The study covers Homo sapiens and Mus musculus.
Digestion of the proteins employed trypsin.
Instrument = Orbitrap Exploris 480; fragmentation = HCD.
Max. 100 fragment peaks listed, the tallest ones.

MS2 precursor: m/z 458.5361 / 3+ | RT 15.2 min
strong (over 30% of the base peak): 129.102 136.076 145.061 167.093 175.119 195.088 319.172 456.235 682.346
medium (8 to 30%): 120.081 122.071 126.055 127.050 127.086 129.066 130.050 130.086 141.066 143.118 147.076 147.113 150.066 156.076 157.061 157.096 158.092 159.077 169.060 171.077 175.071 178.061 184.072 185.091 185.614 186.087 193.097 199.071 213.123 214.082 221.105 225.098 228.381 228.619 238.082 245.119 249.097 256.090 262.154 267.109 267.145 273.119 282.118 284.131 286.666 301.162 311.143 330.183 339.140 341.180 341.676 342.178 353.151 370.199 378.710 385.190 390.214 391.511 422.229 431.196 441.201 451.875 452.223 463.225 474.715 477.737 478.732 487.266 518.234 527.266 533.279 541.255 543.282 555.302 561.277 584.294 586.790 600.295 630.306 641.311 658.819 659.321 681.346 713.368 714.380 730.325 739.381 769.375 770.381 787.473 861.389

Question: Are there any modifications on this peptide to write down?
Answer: The answer is no.

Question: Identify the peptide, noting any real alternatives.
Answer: GSGHSSGYGQHGSR
Reliability: 99%

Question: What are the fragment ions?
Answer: 127.05 is b(2)-H2O; 136.08 is Imm-Y; 145.06 is b(2); 158.09 is y(1)-NH3; 175.12 is y(1); 184.07 is b(3)-H2O; 228.62 is y(4)++; 262.15 is y(2); 282.12 is SGH internal; 284.13 is y(5)-NH3++; 301.16 is y(3)-H2O; 319.17 is y(3); 339.14 is b(4); 391.51 is y(11)+++; 431.20 is y(8)++; 456.24 is y(4); 474.72 is y(9)++; 518.23 is y(10)++; 584.29 is y(5); 641.31 is y(6); 861.39 is y(8)